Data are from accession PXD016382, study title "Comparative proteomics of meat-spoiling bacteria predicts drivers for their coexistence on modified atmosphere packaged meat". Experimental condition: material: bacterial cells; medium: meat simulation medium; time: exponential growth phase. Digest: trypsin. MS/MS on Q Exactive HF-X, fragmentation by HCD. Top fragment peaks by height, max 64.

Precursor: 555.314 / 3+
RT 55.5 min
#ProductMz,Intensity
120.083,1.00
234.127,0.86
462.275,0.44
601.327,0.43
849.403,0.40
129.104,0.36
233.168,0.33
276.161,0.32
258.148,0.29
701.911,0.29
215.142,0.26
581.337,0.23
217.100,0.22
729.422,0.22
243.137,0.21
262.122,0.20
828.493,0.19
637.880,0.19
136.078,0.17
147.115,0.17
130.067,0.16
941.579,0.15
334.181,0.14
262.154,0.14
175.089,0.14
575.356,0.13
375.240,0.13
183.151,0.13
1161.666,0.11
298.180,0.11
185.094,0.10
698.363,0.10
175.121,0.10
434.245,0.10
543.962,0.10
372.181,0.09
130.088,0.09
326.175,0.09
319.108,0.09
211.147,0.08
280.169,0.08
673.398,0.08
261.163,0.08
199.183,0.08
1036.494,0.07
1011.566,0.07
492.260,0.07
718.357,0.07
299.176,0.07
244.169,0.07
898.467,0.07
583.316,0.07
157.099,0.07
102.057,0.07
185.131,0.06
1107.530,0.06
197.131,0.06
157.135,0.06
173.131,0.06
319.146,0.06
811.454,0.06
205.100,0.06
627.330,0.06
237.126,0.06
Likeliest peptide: NFGALGYLVKPLDEK
Estimated probability: 0.99
Modifications: none
Explained intensity: 58%
Backbone bonds with an ion: 10 of 14
Annotation: 147.115 = y1+; 276.161 = y2+; 601.327 = y5+; 729.422 = y6+; 828.493 = y7+; 941.579 = y8+; 1161.666 = y10+; 581.337 = y10++; 637.880 = y11++; 673.398 = y12++; 701.911 = y13++; 262.122 = b2+; 319.146 = b3+; 129.104 = y1-H2O+; 130.088 = y1-NH3+; 258.148 = y2-H2O+; 583.316 = y5-H2O+; 234.127 = a2+; 157.135 = int AL-CO; 183.151 = int PL-CO; 185.131 = int AL; 205.100 = int FG; 211.147 = int PL; 299.176 = int GALG; 326.175 = int PLD; 334.181 = int LGY; 102.057 = imm(E); 120.083 = imm(F); 136.078 = imm(Y)